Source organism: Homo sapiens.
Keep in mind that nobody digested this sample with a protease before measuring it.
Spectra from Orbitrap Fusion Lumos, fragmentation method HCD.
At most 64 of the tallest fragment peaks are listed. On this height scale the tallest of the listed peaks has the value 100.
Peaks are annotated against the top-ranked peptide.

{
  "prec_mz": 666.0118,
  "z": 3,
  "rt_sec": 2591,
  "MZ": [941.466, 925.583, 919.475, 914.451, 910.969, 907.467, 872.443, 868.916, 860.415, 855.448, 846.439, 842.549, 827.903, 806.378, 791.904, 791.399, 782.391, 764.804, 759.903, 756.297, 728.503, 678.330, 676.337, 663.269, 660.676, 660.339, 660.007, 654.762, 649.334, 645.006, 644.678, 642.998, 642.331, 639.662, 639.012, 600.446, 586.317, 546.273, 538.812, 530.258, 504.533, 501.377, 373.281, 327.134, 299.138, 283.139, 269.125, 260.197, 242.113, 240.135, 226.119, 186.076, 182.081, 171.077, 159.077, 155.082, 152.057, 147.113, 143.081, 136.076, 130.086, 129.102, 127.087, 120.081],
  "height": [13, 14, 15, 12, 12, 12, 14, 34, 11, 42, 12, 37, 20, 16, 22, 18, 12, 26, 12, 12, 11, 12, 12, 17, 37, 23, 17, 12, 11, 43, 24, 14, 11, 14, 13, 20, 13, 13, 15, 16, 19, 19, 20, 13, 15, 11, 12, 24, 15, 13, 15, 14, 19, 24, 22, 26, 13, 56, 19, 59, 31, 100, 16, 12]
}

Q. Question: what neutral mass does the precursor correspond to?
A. Applying (m/z − 1.00728) × 3 yields 1995.014 Da.

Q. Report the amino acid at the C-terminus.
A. Lysine, i.e. K.

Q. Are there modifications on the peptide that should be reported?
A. Yes, the peptide has oxidation on M10.

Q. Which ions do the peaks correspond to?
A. y1-H2O (129.102), y1 (147.113), y14 2+ (855.448), y7 (842.549), parent-NH3 3+ iso1 (660.676), b15 2+ (868.916), y1-NH3 (130.086), parent-CH4SO 3+ (644.678), y2 (260.197), parent-NH3 3+ (660.339), y13 2+ iso1 (791.904), b2 (159.077), y3 (373.281), y5 (600.446), y4 (501.377), y13 2+ (791.399), parent-H2O 3+ (660.007), b5 (530.258), y9 2+ (538.812), y15 2+ (919.475), y8-CH4SO (925.583), b3-H2O (269.125), y15-NH3 2+ (910.969), immonium F (120.081), y13-H2O 2+ (782.391), y14-H2O 2+ (846.439), y6 (728.503), y16 3+ (642.331)

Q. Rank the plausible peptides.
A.
1. ASQKDFENSM[Oxidation]NQVKLLK (confidence 99%)